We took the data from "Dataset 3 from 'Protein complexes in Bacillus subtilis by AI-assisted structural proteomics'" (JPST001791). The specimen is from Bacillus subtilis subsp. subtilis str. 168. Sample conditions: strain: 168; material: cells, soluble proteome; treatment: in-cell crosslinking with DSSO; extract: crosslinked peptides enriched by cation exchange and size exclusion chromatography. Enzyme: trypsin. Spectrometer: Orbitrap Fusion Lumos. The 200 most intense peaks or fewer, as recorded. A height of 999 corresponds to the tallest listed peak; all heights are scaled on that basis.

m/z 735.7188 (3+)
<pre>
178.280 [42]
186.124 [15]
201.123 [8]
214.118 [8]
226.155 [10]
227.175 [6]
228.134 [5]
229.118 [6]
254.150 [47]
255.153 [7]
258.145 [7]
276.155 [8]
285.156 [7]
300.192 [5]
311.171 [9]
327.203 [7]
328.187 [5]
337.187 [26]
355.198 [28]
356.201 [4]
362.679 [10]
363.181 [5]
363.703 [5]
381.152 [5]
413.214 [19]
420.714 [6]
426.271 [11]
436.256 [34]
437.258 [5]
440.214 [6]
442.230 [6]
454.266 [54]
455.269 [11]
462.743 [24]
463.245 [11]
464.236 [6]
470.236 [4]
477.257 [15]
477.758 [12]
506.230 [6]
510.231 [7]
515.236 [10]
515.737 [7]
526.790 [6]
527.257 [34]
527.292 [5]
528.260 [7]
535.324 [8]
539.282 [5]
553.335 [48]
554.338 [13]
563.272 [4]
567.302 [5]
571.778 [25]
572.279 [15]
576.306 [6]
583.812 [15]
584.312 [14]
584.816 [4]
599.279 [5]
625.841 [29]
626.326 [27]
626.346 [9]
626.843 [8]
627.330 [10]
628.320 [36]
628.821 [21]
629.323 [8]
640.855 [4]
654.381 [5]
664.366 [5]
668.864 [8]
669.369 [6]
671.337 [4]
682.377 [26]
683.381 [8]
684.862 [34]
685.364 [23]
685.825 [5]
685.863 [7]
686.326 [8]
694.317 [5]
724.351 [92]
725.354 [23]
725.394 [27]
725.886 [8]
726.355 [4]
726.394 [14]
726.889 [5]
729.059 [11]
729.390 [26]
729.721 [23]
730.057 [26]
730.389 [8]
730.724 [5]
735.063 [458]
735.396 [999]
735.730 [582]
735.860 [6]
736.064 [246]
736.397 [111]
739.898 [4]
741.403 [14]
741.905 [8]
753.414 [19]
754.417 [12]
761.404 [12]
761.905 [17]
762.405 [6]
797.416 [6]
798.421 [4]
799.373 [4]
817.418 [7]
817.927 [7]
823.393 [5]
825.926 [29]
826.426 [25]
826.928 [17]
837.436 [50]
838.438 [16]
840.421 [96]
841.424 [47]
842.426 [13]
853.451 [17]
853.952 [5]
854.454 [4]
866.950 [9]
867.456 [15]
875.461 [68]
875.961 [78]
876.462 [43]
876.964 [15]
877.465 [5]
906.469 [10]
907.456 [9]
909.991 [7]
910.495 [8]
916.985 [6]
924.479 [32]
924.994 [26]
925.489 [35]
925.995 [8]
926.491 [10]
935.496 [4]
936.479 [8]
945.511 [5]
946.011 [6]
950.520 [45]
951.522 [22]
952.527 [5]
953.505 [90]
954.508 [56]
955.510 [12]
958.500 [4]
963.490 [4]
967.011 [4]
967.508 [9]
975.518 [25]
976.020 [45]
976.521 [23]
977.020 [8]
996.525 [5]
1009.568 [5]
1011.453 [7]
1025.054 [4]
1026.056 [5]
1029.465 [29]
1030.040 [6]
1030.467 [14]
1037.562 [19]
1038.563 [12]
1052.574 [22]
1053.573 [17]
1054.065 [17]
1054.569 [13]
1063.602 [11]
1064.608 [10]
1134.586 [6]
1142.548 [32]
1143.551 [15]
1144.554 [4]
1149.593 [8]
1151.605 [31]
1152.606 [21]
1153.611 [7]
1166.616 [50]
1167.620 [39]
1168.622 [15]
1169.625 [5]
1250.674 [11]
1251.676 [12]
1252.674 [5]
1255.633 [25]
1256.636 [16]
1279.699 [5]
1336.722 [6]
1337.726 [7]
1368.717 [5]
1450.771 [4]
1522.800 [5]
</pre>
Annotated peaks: [(464.236, "y4"), (724.351, "y6 +PY"), (362.679, "y6^2"), (837.436, "y7 +L"), (950.520, "y8 +I"), (1063.602, "y9 +L"), (925.489, "y16^2"), (799.373, "b7"), (1029.465, "b9 +TE"), (515.236, "b9^2"), (1142.548, "b10 +L"), (571.778, "b10^2"), (1255.633, "b11 +L"), (628.320, "b11^2"), (1368.717, "b12 +I"), (684.862, "b12^2"), (741.403, "b13^2 +L"), (866.950, "y15-H2O^2"), (916.985, "y16-NH3^2"), (1011.453, "b9-H2O"), (506.230, "b9-H2O^2"), (363.181, "y6^2+i"), (515.737, "b9^2+i"), (572.279, "b10^2+i"), (628.821, "b11^2+i"), (629.323, "b11^2+2i"), (685.364, "b12^2+i"), (685.863, "b12^2+2i"), (725.354, "y6+i"), (726.355, "y6+2i"), (741.905, "b13^2+i"), (838.438, "y7+i"), (867.456, "y15-H2O^2+i"), (925.995, "y16^2+i"), (926.491, "y16^2+2i"), (951.522, "y8+i"), (952.527, "y8+2i"), (1030.467, "b9+i"), (1064.608, "y9+i"), (1143.551, "b10+i"), (1144.554, "b10+2i"), (1256.636, "b11+i")]
Matches:
* AFHVDQTTELLILPYTTDK	strong, 90%
Modified residues: none; Share of listed intensity explained: 14%; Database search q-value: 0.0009